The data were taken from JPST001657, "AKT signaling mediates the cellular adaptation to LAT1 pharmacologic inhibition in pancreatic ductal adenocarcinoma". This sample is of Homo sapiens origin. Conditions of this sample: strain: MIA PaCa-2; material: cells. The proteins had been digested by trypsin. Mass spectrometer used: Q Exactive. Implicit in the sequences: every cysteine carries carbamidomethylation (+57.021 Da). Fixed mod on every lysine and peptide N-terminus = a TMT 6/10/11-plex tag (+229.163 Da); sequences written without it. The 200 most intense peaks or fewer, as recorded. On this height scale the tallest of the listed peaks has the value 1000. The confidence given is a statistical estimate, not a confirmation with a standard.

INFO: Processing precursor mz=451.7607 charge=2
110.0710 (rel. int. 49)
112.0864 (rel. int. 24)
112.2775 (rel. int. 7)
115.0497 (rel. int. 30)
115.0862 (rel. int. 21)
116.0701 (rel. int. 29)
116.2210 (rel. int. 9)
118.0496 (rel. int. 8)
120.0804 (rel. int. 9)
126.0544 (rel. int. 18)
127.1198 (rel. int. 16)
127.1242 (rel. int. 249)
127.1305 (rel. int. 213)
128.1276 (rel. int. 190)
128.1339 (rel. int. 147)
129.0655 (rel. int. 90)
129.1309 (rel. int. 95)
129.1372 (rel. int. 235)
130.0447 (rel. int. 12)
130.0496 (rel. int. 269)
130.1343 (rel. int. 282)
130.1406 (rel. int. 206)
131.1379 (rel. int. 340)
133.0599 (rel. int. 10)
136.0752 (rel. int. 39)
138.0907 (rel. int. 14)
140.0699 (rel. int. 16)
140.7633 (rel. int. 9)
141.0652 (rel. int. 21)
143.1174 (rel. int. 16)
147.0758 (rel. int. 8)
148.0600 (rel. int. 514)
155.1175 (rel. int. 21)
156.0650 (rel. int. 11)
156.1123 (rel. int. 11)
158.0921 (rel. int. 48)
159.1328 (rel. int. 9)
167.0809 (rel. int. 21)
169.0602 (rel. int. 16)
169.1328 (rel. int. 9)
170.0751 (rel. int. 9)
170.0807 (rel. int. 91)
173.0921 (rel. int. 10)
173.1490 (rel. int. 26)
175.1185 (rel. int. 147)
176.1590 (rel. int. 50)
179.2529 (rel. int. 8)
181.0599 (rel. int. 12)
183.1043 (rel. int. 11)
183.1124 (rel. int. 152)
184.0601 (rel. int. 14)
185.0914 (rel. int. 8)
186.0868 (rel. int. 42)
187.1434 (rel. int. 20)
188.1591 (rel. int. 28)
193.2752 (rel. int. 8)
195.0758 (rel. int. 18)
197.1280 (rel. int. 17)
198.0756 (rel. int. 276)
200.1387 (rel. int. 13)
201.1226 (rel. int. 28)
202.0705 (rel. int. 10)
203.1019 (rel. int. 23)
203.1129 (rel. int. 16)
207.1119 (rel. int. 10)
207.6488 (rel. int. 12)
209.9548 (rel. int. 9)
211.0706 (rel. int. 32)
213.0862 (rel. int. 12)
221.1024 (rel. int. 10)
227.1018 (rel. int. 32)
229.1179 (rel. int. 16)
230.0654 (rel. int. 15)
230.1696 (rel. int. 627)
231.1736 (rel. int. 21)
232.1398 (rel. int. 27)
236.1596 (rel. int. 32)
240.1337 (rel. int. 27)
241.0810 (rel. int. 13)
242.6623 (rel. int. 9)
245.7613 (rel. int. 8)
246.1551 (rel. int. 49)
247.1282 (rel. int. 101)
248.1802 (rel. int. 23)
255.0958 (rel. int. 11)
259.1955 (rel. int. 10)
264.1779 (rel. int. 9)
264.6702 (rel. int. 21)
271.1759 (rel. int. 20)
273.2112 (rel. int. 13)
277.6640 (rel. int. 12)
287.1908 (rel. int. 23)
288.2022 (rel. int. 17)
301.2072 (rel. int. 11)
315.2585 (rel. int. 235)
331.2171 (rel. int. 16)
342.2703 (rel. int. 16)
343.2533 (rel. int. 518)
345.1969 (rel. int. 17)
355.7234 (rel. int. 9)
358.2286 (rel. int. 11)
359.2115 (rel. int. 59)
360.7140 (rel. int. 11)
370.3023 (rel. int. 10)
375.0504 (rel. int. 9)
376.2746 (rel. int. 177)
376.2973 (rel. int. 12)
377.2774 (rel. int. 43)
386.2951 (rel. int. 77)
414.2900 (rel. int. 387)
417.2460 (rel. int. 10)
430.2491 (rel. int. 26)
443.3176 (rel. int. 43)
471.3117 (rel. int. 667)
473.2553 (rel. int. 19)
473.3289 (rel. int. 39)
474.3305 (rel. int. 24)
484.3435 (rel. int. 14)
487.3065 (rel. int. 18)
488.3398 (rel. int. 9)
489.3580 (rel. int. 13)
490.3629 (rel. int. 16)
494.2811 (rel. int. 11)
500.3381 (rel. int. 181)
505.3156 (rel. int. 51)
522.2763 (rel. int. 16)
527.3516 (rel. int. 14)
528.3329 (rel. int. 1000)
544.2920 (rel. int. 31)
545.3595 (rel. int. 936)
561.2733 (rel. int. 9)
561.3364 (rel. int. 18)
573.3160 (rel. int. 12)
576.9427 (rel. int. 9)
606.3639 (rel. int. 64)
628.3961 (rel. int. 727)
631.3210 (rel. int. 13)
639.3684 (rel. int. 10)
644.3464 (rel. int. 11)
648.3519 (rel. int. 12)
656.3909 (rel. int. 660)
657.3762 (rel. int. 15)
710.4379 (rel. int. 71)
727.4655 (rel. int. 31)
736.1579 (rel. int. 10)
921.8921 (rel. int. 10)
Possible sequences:
#1 LAGGQVE	confident, 99%
Modifications: only the fixed ones
Molecular formula: C36[13C]4H68N9[15N]O13
Theoretical neutral mass: 901.5072 Da
Error: -0.4 ppm
Explained intensity: 68%
Source protein: Alpha-endosulfine (ENSA, O43768)
Residues: 115-121
Stretches of unproven order: none
Peak labels: b4 (528.33), a5 (628.40), b3 (471.31), b5 (656.39), intact tag (230.17), b1 (343.25), y1 (148.06), b2 (414.29), reporter ion (131.14), reporter ion (130.13), y1-H2O (130.05), reporter ion (127.12), reporter ion (129.14), a1 (315.26), reporter ion (127.13), reporter ion (130.14), reporter ion (128.13), a4 (500.34), reporter ion (128.13), y2 (247.13), reporter ion (129.13), AG internal (129.07), a2 (386.30), GQ-CO internal (158.09), a3 (443.32), GQ internal (186.09), GG internal (115.05), intact tag iso1 (231.17), reporter ion (127.12), y2-H2O (229.12), b5-NH3 (639.37)